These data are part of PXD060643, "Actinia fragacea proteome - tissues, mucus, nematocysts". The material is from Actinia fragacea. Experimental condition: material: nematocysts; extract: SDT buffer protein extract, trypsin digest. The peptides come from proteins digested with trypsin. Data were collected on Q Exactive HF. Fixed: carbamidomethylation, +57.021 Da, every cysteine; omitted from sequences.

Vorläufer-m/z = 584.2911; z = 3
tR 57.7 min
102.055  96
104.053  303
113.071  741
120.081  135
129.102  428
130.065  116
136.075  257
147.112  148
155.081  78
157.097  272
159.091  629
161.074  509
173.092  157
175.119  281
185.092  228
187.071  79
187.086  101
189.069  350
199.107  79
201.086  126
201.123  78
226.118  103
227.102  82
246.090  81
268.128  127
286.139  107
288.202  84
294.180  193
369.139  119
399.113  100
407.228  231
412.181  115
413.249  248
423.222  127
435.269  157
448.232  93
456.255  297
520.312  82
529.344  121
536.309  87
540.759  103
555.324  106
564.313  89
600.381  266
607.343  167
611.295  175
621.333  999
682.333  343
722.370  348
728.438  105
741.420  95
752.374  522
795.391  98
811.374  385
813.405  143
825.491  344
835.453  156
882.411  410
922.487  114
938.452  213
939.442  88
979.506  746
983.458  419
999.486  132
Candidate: KVPEANSSWMGEFIR
Match probability: 0.99
Could also be: -
Mods: none
Molecular formula: C78H119N21O23S
Precursor error: +0.4 ppm
Protein match: Acetyltransferase component of pyruvate dehydrogenase complex (LOC116297632, A0A6P8I1U6)
Neutral mass: 1749.851 Da
Peak annotations:
102.055  96 = immonium E
104.053  303 = immonium M
113.071  741 = unknown
120.081  135 = immonium F
129.102  428 = unknown
130.065  116 = unknown
136.075  257 = unknown
147.112  148 = unknown
155.081  78 = unknown
157.097  272 = unknown
159.091  629 = immonium W
161.074  509 = unknown
173.092  157 = unknown
175.119  281 = y1
185.092  228 = unknown
187.071  79 = unknown
187.086  101 = unknown
189.069  350 = unknown
199.107  79 = unknown
201.086  126 = unknown
201.123  78 = unknown
226.118  103 = unknown
227.102  82 = unknown
246.090  81 = unknown
268.128  127 = unknown
286.139  107 = unknown
288.202  84 = y2
294.180  193 = unknown
369.139  119 = unknown
399.113  100 = unknown
407.228  231 = unknown
412.181  115 = internal PEAN
413.249  248 = unknown
423.222  127 = unknown
435.269  157 = y3
448.232  93 = unknown
456.255  297 = unknown
520.312  82 = unknown
529.344  121 = unknown
536.309  87 = unknown
540.759  103 = unknown
555.324  106 = unknown
564.313  89 = y4
600.381  266 = unknown
607.343  167 = unknown
611.295  175 = unknown
621.333  999 = y5
682.333  343 = unknown
722.370  348 = unknown
728.438  105 = unknown
741.420  95 = unknown
752.374  522 = y6
795.391  98 = b8-H2O
811.374  385 = unknown
813.405  143 = b8
825.491  344 = unknown
835.453  156 = unknown
882.411  410 = unknown
922.487  114 = unknown
938.452  213 = y7
939.442  88 = unknown
979.506  746 = unknown
983.458  419 = unknown
999.486  132 = b9